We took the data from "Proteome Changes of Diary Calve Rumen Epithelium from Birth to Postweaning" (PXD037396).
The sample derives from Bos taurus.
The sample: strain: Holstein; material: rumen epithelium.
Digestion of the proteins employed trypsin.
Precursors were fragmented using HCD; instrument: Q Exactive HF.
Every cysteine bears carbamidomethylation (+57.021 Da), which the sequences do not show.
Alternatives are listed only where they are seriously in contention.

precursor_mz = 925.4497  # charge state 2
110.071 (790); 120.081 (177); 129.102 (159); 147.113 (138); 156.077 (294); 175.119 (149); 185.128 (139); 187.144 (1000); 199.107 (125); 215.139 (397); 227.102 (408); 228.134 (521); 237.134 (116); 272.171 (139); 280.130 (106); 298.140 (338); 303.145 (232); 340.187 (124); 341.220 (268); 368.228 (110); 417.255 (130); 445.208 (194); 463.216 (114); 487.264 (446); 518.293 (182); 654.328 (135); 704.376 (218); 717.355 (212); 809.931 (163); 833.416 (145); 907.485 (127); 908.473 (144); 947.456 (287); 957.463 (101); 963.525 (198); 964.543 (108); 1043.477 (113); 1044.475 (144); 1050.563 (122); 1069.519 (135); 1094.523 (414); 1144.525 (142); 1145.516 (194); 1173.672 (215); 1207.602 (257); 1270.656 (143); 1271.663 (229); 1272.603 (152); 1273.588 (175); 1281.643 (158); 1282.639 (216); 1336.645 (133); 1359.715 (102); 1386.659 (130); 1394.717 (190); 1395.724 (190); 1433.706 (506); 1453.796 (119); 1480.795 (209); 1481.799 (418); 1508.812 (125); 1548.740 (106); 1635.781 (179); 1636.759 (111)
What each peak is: y1 +K (147.113); y5 (518.293); y6 +W (704.376); y7 +E (833.416); y8 +N (947.456); y9 +F (1094.523); y10 +L (1207.602); y11 +E (1336.645); y12 +P (1433.706); y12++ (717.355); y13 +D (1548.740); y14 +S (1635.781); b2 +TL (215.139); y1-H2O (129.102); a2 (187.144); internal PEL (340.187); imm F (120.081)
Call: TLSDPELFNEWTGNVK
Match probability: 0.99
Formula: C83H124N20O28 | Share of listed intensity explained: 33% | Bond coverage: 11 of 15 | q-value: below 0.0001 | Source protein: Aspartate aminotransferase, cytoplasmic (GOT1, P33097) | Taxon: Bos taurus | Order not fixed by the main ion series: T1-L2, T12-V15